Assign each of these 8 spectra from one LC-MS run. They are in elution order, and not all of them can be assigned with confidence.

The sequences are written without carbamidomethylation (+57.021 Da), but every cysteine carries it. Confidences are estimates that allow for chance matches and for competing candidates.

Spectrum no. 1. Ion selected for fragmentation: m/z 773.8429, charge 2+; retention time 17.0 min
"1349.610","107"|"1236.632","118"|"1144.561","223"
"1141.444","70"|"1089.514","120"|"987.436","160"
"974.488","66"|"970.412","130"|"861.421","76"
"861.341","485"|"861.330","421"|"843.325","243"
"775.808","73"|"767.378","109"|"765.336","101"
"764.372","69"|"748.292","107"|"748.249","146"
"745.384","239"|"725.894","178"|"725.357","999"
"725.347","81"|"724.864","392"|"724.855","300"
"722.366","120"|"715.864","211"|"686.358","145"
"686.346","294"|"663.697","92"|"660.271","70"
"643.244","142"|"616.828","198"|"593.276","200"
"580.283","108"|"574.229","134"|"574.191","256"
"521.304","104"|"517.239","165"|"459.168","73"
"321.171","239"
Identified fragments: 686.346 -> y7, 459.168 -> b3, 574.191 -> b4, 748.249 -> b6, 861.341 -> b7, 843.325 -> b7-H2O, 724.855 -> precursor-H3PO4²⁺, 765.336 -> precursor-NH3²⁺
Peptide candidates:
#1 KY(+79.97)SDSSLPPSNSGK (confidence 90%)
Monoisotopic mass: 1545.6712 Da
Cleavages seen: 4 of 13
Protein: AT-rich interactive domain-containing protein 2 (ARID2, Q68CP9)

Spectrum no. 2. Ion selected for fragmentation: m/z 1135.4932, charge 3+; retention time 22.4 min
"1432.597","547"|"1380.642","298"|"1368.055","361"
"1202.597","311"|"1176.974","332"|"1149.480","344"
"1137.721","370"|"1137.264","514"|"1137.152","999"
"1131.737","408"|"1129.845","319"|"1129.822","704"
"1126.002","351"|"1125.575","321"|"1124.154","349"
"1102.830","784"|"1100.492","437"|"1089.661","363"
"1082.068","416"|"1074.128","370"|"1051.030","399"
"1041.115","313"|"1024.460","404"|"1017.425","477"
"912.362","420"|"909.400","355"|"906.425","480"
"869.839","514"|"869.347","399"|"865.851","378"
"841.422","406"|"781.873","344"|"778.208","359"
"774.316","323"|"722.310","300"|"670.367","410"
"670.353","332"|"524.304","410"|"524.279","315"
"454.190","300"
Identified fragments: 722.310 -> y6, 869.347 -> y16²⁺, 1176.974 -> y23²⁺, 1368.055 -> y28²⁺, 670.353 -> b7, 841.422 -> b9, 1380.642 -> b16, 524.279 -> b6-H2O, 1102.830 -> precursor-H3PO4³⁺, 1129.822 -> precursor-NH3³⁺
Peptide candidates:
#1 NAVASVQNGPGGGPSSSSIGSASKSDES(+79.97)STEETDK (confidence 20%)
#2 NAVASVQNGPGGGPSSSSIGSASKSDESS(+79.97)TEETDK (confidence 15%)
#3 NAVASVQNGPGGGPSSSSIGSASKS(+79.97)DESSTEETDK (confidence 10%)
#4 NAVASVQNGPGGGPSSSSIGSAS(+79.97)KSDESSTEETDK (confidence 5%)
The site of the modification is ambiguous.

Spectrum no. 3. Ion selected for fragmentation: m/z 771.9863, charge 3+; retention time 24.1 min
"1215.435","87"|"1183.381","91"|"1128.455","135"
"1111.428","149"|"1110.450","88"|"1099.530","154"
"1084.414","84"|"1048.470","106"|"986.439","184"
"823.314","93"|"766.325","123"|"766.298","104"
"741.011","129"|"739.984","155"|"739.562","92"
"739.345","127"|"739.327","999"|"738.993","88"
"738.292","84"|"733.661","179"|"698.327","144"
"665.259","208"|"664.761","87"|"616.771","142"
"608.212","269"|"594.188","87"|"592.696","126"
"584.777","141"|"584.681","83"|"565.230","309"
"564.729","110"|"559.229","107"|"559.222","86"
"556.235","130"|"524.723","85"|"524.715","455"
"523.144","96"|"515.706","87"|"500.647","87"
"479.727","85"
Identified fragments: 565.230 -> y4, 524.715 -> y8²⁺, 1215.435 -> y9, 608.212 -> y9²⁺, 664.761 -> y10²⁺, 986.439 -> b9, 1099.530 -> b10, 1084.414 -> b18²⁺, 515.706 -> y8-H2O²⁺, 559.229 -> y9-H3PO4²⁺, 584.777 -> b11-H3PO4²⁺, 738.292 -> b13-NH3²⁺, 739.327 -> precursor-H3PO4³⁺, 766.298 -> precursor-NH3³⁺, 523.144 -> int(S(+79.97)PEE)
Peptide candidates:
#1 KAEDIENDALS(+79.97)PEEQEECK (confidence 90%)
Monoisotopic mass: 2312.9356 Da
Cleavages seen: 5 of 18
Protein: E3 SUMO-protein ligase RanBP2 (RANBP2, P49792)

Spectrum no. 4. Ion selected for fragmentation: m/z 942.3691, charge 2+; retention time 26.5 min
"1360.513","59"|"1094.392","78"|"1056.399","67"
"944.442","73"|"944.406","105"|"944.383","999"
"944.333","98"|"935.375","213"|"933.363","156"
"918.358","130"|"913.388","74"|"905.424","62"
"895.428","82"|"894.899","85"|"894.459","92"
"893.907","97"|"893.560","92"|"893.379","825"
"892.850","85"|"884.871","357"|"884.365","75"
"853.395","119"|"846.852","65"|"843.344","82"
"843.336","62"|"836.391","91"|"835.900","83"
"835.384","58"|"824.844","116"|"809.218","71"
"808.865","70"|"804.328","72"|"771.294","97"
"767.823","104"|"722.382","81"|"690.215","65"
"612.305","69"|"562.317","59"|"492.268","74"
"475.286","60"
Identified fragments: -
Peptide candidates: none found

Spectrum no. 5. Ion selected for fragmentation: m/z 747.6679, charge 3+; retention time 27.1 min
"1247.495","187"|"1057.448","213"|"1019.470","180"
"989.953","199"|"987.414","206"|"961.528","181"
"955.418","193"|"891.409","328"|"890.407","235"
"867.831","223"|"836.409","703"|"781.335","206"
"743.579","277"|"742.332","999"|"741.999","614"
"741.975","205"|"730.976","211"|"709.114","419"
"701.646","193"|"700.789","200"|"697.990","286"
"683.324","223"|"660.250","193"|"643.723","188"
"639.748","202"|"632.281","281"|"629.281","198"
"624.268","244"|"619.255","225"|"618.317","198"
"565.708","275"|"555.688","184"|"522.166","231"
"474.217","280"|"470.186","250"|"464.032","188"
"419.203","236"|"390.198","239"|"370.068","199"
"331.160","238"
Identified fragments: 390.198 -> y7²⁺, 836.409 -> y8, 890.407 -> b6, 474.217 -> y9-NH3²⁺, 741.999 -> precursor-NH3³⁺, 742.332 -> precursor-NH3³⁺ M+1
Peptide candidates:
#1 KIEY(+79.97)YLEEEQGPADHPSR (confidence 35%)
#2 KIEYY(+79.97)LEEEQGPADHPSR (confidence 20%)
The site of the modification is ambiguous.

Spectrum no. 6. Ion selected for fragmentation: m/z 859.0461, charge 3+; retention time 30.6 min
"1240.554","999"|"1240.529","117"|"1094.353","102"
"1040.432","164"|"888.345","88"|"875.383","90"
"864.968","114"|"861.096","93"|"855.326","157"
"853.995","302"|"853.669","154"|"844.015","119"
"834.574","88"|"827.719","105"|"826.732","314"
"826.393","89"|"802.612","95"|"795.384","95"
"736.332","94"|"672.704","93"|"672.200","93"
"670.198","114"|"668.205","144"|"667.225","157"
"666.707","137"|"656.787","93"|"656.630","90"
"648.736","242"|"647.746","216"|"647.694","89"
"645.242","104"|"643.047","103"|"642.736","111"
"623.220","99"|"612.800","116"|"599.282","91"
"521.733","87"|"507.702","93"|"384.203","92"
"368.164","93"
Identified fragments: 368.164 -> b6²⁺, 384.203 -> b4-H3PO4, 826.393 -> precursor-H3PO4³⁺
Peptide candidates:
#1 RGTS(+79.97)PRPPEGGLGY(+79.97)SQLGDDDLK (confidence 30%)
#2 RGTS(+79.97)PRPPEGGLGYS(+79.97)QLGDDDLK (confidence 15%)
#3 RGTSPRPPEGGLGY(+79.97)S(+79.97)QLGDDDLK (confidence 10%)
The site of the modification is ambiguous.

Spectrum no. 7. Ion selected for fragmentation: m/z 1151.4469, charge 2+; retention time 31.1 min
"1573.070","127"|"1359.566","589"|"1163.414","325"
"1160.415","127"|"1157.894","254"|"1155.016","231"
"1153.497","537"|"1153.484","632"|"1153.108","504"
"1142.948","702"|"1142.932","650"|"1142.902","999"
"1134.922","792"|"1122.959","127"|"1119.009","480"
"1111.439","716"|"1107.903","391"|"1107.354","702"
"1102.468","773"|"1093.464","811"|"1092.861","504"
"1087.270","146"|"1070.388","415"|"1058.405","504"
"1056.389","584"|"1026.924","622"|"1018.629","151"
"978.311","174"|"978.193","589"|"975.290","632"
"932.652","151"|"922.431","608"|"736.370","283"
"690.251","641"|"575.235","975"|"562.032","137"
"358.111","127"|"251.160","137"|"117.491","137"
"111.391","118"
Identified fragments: 575.235 -> y5, 690.251 -> y6, 736.370 -> b7, 922.431 -> b9, 1102.468 -> precursor-H3PO4²⁺, 1142.932 -> precursor-NH3²⁺
Peptide candidates:
#1 GHLDAELDAY(+79.97)M(+15.99)AQTDPETND (confidence 55%)
#2 GHLDAELDAYM(+15.99)AQT(+79.97)DPETND (confidence 5%)
The site of the modification is ambiguous.

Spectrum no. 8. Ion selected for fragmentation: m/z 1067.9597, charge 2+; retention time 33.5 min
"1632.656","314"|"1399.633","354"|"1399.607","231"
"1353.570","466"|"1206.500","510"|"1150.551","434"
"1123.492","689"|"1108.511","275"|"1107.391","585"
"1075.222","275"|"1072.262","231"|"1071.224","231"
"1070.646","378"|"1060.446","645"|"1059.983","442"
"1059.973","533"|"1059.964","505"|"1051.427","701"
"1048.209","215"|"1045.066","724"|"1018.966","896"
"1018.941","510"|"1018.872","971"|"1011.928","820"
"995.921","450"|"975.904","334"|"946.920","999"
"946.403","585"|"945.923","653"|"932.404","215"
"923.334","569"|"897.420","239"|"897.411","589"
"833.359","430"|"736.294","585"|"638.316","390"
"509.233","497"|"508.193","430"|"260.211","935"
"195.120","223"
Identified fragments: 1399.633 -> y11, 946.403 -> y15²⁺, 736.294 -> b6, 1353.570 -> b11, 897.411 -> y15-H3PO4²⁺, 638.316 -> b6-H3PO4, 945.923 -> b16-H3PO4²⁺, 1018.966 -> precursor-H3PO4²⁺
Peptide candidates:
#1 DKPS(+79.97)VEPVEEYDYEDLK (confidence 90%)
Monoisotopic mass: 2133.9031 Da
Cleavages seen: 3 of 16
Protein: HBS1-like protein (HBS1L, Q9Y450)

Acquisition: Sample species: Homo sapiens. Sample conditions: strain: HEK293T; material: cell lysate; extract: TiO2 phosphopeptide enrichment. Protease used: trypsin.